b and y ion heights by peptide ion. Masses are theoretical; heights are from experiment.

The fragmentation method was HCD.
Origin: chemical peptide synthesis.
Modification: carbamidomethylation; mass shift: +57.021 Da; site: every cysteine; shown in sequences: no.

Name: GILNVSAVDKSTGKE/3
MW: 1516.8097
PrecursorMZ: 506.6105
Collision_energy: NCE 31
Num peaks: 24
148.060 15 y1
171.113 51 b2
276.155 9 y2
284.197 15 b3
325.179 3 y6++
333.177 8 y3
382.693 2 y7++
398.240 2 b4
432.227 9 y8++
434.225 5 y4
467.746 16 y9++
497.308 3 b5
511.262 74 y10++
521.257 12 y5
560.796 60 y11++
584.340 2 b6
617.817 82 y12++
649.352 12 y6
674.359 100 y13++
764.378 21 y7
863.447 18 y8
934.484 18 y9
1021.516 47 y10
1120.584 9 y11

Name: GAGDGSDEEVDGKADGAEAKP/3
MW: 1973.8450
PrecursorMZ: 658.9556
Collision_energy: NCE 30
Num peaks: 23
129.066 70 b2
186.087 36 b3
301.114 39 b4
315.203 19 y3
358.136 4 b5
445.168 5 b6
472.246 29 y10++
529.759 25 y11++
572.304 17 y6
579.293 23 y12++
643.815 23 y13++
687.331 10 y7
708.336 36 y14++
758.368 29 y8
765.850 45 y15++
809.366 32 y16++
837.876 100 y17++
895.390 30 y18++
923.901 89 y19++
943.484 15 y10
1032.375 7 b11
1058.511 16 y11
1157.580 7 y12

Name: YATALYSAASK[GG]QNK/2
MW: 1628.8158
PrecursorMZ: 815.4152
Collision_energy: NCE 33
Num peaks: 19
147.113 19 y1
235.108 38 b2
261.156 10 y2
336.155 31 b3
407.193 20 b4
520.277 13 b5
555.781 4 y9++
612.323 3 y10++
631.352 92 y4
683.340 5 b6
718.384 34 y5
789.421 35 y6
860.458 36 y7
912.446 3 b9
947.490 88 y8
1110.554 100 y9
1223.638 32 y10
1294.675 10 y11
1395.723 7 y12

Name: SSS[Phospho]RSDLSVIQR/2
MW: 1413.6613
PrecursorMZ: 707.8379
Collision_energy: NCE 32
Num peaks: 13
175.119 61 y1
303.178 14 y2
416.262 17 y3
498.171 6 b4
515.330 10 y4
537.307 42 y9++
602.362 31 y5
620.806 7 y10++
700.230 9 b6
715.446 100 y6
830.473 16 y7
917.505 42 y8
999.414 5 b9

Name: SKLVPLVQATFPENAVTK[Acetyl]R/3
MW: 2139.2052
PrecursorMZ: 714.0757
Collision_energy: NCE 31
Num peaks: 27
175.119 7 y1
216.134 5 b2
329.218 4 b3
345.224 1 y2
369.250 10 b7++
428.287 22 b4
433.279 2 b8++
446.272 13 y3
478.762 42 y8++
525.340 2 b5
545.341 16 y4
552.296 8 y9++
616.378 13 y5
638.424 8 b6
730.421 26 y6
737.492 9 b7
847.977 1 b16++
859.463 17 y7
865.551 4 b8
936.588 2 b9
956.516 100 y8
1037.635 9 b10
1103.584 14 y9
1184.704 9 b11
1204.632 8 y10
1275.669 5 y11
1403.728 2 y12

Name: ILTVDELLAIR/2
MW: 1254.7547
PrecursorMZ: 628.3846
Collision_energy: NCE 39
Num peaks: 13
175.119 50 y1
227.175 67 b2
288.203 19 y2
328.223 17 b3
359.240 24 y3
472.324 25 y4
585.408 32 y5
671.361 3 b6
714.451 51 y6
829.478 93 y7
928.546 40 y8
1029.594 100 y9
1142.678 13 y10

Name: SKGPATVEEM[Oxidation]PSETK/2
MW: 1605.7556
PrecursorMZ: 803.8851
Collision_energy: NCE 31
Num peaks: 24
147.113 11 y1
216.134 83 b2
248.160 67 y2
273.156 24 b3
377.203 8 y3
441.246 14 b5
542.293 17 b6
561.288 100 y5
641.362 16 b7
667.811 34 y12++
696.322 34 y13++
708.323 20 y6
760.369 14 y14++
770.404 9 b8
837.366 29 y7
899.447 17 b9
966.408 73 y8
1046.482 23 b10
1065.477 55 y9
1166.525 55 y10
1237.562 20 y11
1334.614 30 y12
1359.610 13 b13
1391.636 88 y13

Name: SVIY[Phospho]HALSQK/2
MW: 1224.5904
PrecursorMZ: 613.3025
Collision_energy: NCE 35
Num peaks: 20
147.113 72 y1
187.108 100 b2
275.171 12 y2
300.192 25 b3
342.195 9 y6++
362.203 57 y3
463.710 34 y7++
475.287 38 y4
520.252 76 y8++
543.221 11 b4
546.325 54 y5
569.786 15 y9++
680.280 35 b5
683.383 63 y6
751.317 49 b6
864.402 18 b7
926.413 83 y7
951.434 4 b8
1039.497 65 y8
1079.492 3 b9

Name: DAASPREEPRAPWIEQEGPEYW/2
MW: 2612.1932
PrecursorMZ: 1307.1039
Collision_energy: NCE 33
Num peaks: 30
187.071 7 b2
205.097 4 y1
258.108 11 b3
345.140 5 b4
368.160 15 y2
594.256 15 y4
598.294 10 b6
651.277 13 y5
727.337 17 b7
732.355 4 b13++
780.320 3 y6
788.897 4 b14++
853.418 36 b15++
856.380 100 b8
908.378 8 y7
917.448 8 b16++
981.969 59 b17++
1010.480 12 b18++
1037.421 2 y8
1059.006 2 b19++
1109.533 12 b10
1123.527 30 b20++
1135.037 12 y18++
1178.553 4 y19++
1180.571 3 b11
1205.059 9 b21++
1214.072 34 y20++
1249.590 80 y21++
1277.623 3 b12
1433.637 1 y11

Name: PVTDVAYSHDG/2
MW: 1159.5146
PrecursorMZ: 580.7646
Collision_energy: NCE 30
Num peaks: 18
197.128 65 b2
298.176 15 b3
328.125 30 y3
413.203 27 b4
415.157 32 y4
485.735 4 b9++
512.271 9 b5
532.238 2 y10++
543.249 7 b10++
578.221 21 y5
583.309 6 b6
649.258 33 y6
746.372 5 b7
748.326 18 y7
833.404 3 b8
863.353 21 y8
964.401 100 y9
1063.469 16 y10